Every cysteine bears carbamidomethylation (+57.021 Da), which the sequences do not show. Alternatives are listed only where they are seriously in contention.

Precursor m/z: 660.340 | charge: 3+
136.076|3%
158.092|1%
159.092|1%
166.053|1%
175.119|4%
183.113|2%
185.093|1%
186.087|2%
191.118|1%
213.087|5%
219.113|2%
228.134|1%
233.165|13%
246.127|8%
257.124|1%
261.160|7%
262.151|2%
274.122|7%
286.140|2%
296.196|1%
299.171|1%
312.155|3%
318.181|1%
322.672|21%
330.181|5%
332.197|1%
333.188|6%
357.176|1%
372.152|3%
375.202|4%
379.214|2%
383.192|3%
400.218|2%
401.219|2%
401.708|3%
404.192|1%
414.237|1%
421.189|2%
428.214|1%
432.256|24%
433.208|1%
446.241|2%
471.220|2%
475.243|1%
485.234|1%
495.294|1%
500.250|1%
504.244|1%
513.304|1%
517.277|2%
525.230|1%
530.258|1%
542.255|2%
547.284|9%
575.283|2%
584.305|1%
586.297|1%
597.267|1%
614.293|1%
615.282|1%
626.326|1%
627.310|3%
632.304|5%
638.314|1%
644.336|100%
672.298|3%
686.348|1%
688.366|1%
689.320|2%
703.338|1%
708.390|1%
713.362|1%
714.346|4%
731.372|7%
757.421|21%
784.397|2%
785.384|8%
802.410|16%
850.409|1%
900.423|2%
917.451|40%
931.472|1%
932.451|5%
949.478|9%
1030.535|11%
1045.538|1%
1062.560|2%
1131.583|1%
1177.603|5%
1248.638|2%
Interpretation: FLNAADVAFLCLPDVASR
Confidence: almost certain
Competing matches: none in contention
PTMs: only the fixed ones | Formula: C89H139N23O26S | Calculated monoisotopic mass: 1977.9982 Da | Share of listed intensity explained: 89% | Protein match: N-acetyl-gamma-glutamyl-phosphate reductase (argC1, Q0KF49) | Protein positions: 47-64 | Organism: Cupriavidus necator | Measured neutral mass: 1977.998 Da | Order not fixed by the main ion series: F1-L2
Peaks accounted for: 158.092 -> y1-NH3, 175.119 -> y1, 185.093 -> internal PD-CO, 186.087 -> internal NA, 191.118 -> internal AF-CO, 213.087 -> internal PD, 219.113 -> internal AF, 228.134 -> internal LN, 233.165 -> a2, 246.127 -> internal LC-CO, 257.124 -> internal NAA, 261.160 -> b2, 262.151 -> y2, 274.122 -> internal LC, 286.140 -> internal ADV, 299.171 -> internal LNA, 312.155 -> internal PDV, 318.181 -> internal VAF, 322.672 -> y6^2, 332.197 -> internal AFL, 333.188 -> y3, 357.176 -> internal AADV, 372.152 -> internal NAAD, 375.202 -> b3, 379.214 -> y7^2, 383.192 -> internal PDVA, 421.189 -> internal FLC, 432.256 -> y4, 433.208 -> internal DVAF, 446.241 -> b4, 500.250 -> b5-NH3, 517.277 -> b5, 530.258 -> y5-NH3, 547.284 -> y5, 614.293 -> b6-H2O, 615.282 -> b6-NH3, 626.326 -> y6-H2O, 627.310 -> y6-NH3, 632.304 -> b6, 644.336 -> y6, 713.362 -> b7-H2O, 714.346 -> b7-NH3, 731.372 -> b7, 757.421 -> y7, 784.397 -> b8-H2O, 785.384 -> b8-NH3, 802.410 -> b8, 900.423 -> y8-NH3, 917.451 -> y8, 931.472 -> b9-H2O, 932.451 -> b9-NH3, 949.478 -> b9, 1030.535 -> y9, 1045.538 -> b10-NH3, 1062.560 -> b10, 1177.603 -> y10, 1248.638 -> y11

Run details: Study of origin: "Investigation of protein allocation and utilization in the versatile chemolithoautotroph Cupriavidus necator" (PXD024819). In terms of species, the sample is from Cupriavidus necator H16. Recorded for this sample: strain: H16 (DSM 428); genome: GCA_000009285.2; material: whole cells; setting: chemostat steady state; medium: minimal medium, ammonium limitation (fructose carbon source); dilution rate: 0.25 per hour. Proteolytic enzyme: trypsin. How were the spectra acquired? On Q Exactive HF, using HCD.